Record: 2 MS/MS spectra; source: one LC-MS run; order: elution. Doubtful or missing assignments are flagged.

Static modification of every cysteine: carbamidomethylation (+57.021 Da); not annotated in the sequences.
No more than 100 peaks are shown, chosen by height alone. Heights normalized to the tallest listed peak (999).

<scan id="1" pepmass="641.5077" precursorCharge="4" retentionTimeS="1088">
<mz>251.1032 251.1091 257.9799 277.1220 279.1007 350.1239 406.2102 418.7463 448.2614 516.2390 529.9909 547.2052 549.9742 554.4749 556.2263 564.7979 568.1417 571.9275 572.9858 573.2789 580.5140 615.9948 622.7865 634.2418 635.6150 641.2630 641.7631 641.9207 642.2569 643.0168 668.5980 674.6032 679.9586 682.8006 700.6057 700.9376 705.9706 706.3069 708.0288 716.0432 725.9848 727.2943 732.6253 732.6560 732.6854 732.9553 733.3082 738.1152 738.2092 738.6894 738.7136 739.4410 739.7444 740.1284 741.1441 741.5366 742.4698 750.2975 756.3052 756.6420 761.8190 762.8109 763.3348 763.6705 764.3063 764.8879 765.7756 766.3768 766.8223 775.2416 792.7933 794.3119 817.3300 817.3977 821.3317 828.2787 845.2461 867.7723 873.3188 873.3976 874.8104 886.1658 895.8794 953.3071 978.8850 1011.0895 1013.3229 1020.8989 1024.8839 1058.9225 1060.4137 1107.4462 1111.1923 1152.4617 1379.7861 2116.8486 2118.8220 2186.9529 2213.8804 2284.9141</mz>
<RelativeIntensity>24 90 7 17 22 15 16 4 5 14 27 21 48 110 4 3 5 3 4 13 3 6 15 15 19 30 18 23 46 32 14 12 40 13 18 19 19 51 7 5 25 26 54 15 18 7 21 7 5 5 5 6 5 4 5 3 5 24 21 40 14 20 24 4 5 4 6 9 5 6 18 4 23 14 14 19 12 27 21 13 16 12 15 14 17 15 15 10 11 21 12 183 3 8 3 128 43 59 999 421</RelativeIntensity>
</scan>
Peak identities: 573.2789 [y5+], 873.3188 [y7+ +Y(ph)G], 2116.8486 [y16+], 1058.9225 [y16++], 2213.8804 [y17+ +P], 1107.4462 [y17++], 2284.9141 [y18+ +A], 279.1007 [b2+ +DY], 874.8104 [y13-H2O++], 251.1032 [a2+]
Potential peptides:
1. DYAPPPRDY(ph)TYRDY(ph)GHSSSR [weak, 45%]
2. DYAPPPRDYTY(ph)RDY(ph)GHSSSR [very weak, 35%]
3. DYAPPPRDY(ph)TY(ph)RDYGHSSSR [very weak, 10%]
4. none of these [very weak, 10%]
Same sequence; the site is what is uncertain.
Neutral mass: 2562.002 Da

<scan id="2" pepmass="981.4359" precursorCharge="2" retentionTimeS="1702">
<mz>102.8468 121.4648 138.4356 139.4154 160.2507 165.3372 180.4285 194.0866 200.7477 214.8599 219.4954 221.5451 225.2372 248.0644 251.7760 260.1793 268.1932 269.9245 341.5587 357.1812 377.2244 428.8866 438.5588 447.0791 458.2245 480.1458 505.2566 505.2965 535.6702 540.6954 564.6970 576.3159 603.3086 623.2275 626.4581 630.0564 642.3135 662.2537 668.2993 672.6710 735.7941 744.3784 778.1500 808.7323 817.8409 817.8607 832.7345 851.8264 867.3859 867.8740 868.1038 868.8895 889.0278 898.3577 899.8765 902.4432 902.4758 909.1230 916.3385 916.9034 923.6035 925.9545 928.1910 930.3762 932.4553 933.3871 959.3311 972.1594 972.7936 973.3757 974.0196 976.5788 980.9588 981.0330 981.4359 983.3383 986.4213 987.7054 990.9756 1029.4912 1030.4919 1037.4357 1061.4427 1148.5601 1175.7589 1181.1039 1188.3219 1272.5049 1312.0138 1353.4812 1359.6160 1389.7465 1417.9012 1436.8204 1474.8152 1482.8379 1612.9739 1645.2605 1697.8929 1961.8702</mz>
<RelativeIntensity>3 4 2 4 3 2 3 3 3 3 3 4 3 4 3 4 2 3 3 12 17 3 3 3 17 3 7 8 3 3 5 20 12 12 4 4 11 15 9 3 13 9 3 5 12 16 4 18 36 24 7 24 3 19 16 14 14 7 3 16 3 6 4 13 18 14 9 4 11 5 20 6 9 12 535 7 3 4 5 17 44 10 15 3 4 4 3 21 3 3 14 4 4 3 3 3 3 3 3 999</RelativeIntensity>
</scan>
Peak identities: 505.2566 [y4+], 642.3135 [y5+ +H], 1029.4912 [y9+], 1272.5049 [y10+ +Y(ph)], 817.8409 [y13++ +FQS], 867.3859 [y14++ +V], 603.3086 [b5+], 933.3871 [b7+ +SY(ph)], 1061.4427 [b8+ +Q], 735.7941 [y12-NH3++], 916.3385 [b7-NH3+], 899.8765 [b15-NH3++], 932.4553 [p-H3PO4++], 981.4359 [p++]
Potential peptides:
1. LDVFQSY(ph)QSATHEQTK [strong, 85%]
2. none of these [very weak, 15%]
Neutral mass: 1960.857 Da

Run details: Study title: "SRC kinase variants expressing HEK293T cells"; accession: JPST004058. The sample comes from Homo sapiens. Recorded for this sample: strain: HEK293T; material: cell lysate; extract: TiO2 phosphopeptide enrichment. The enzyme used for digestion was trypsin.